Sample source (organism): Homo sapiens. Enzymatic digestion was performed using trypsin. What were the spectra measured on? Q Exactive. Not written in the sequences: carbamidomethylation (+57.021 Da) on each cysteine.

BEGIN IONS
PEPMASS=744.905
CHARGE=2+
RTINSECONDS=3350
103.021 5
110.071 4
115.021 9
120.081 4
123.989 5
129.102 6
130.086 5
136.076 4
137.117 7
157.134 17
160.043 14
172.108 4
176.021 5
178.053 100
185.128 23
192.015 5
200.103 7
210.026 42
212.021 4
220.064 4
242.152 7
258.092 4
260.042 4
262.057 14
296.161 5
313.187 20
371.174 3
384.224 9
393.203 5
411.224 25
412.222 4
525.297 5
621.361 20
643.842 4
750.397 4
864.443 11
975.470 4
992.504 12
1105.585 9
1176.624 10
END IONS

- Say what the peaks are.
  411.224 y3 +PER(+10) | 621.361 y5 +PI | 750.397 y6 +E | 864.443 y7 +N | 992.504 y8 +Q | 1105.585 y9 +L | 1176.624 y10 +A | 185.128 b2 +AL | 313.187 b3 +Q | 384.224 b4 +A | 975.470 y8-NH3 | 643.842 y11-H2O 2+ | 296.161 b3-NH3 | 157.134 a2

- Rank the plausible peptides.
  ALQALQNEPIPER(+10) (99%)